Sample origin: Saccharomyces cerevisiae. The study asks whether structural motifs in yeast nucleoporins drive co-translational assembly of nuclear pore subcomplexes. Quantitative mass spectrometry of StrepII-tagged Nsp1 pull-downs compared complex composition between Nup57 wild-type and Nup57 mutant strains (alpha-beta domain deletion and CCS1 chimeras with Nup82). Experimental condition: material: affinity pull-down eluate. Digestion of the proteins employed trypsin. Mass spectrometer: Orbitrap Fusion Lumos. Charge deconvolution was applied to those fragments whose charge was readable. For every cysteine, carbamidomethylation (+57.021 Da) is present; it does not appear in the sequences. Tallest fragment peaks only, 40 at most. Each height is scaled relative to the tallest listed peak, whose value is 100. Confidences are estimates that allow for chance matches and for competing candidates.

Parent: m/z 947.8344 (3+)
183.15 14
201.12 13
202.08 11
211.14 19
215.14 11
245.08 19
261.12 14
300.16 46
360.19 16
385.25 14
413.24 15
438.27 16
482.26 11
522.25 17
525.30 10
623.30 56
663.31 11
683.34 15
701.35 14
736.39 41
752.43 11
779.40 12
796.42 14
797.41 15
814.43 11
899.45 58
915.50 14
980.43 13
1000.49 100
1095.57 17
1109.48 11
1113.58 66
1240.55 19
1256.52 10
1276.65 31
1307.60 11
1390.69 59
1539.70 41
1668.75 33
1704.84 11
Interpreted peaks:
522.25,y5
623.30,y6
736.39,y7
899.45,y8
1000.49,y9
1113.58,y10
1276.65,y11
1390.69,y12
1704.84,y15
300.16,b3
413.24,b4
701.35,b7
814.43,b8
1095.57,y10-H2O
683.34,b7-H2O
796.42,b8-H2O
385.25,a4
183.15,internal IP-CO
201.12,internal SI
202.08,internal NS
211.14,internal IP
215.14,internal LT
438.27,internal PLIN
525.30,internal PLINS
Hits:
- ALDINSSIPLINSLNYLTYLTSNSSK, probability 0.99
Elemental formula: C126H205N31O43 | Precursor error: +0.2 ppm | Share of listed intensity explained: 72% | Bonds covered: 13 of 25 | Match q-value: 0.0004 | Source protein: MYND-type zinc finger protein MUB1 (MUB1, Q03162) | Position in protein: 27-52 | Protein's organism: Saccharomyces cerevisiae | Stretches of unproven order: A1-D3, N5-S7, P9-I11, N12-L14, S22-K26